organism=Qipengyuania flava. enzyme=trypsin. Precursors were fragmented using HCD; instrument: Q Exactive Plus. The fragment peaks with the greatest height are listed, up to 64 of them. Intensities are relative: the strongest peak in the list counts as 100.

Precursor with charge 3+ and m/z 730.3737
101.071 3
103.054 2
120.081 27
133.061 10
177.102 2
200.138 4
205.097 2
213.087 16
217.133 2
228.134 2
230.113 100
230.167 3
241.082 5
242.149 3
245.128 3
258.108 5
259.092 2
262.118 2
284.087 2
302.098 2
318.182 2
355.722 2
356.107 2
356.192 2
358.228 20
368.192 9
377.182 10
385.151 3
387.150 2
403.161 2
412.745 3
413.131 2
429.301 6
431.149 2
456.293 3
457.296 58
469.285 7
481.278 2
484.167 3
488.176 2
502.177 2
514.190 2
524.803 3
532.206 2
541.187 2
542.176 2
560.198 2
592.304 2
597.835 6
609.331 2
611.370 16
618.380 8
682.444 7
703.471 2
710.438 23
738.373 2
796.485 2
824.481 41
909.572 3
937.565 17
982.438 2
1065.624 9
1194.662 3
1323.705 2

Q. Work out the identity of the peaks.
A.
133.061: y1
230.113: y2
377.182: y3
358.228: b1
457.296: b2
611.370: b4
710.438: b5
824.481: b6
937.565: b7
1065.624: b8
1194.662: b9
1323.705: b10
213.087: y2-NH3
429.301: a2
682.444: a5
796.485: a6
909.572: a7
177.102: int GF-CO
200.138: int NI-CO
205.097: int GF
217.133: int FP-CO
228.134: int NI
241.082: int EE-H2O
242.149: int IQ
245.128: int FP
258.108: int QE
259.092: int EE
262.118: int GFG
284.087: int EDG-H2O
302.098: int EDG
318.182: int FGL
356.192: int NIQ
368.192: int PGVN
387.150: int QEE
481.278: int PGVNI
502.177: int QEED
609.331: int PGVNIQ
101.071: imm(Q)
120.081: imm(F)

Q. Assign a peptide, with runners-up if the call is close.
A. (+229.16)-QVPGVNIQEEDGFGLFPN
Certainty: secure
Alternatives: none found

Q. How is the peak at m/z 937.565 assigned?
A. m/z 937.565 corresponds to b7, i.e. the first 7 residues (QVPGVNI), charge 1+.

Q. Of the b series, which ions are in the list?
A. b1, b2, b4, b5, b6, b7, b8, b9 and b10.

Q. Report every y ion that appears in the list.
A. y1, y2 and y3.

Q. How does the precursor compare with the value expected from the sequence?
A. The mass error is -0.5 ppm, as the calculated m/z is 730.3741.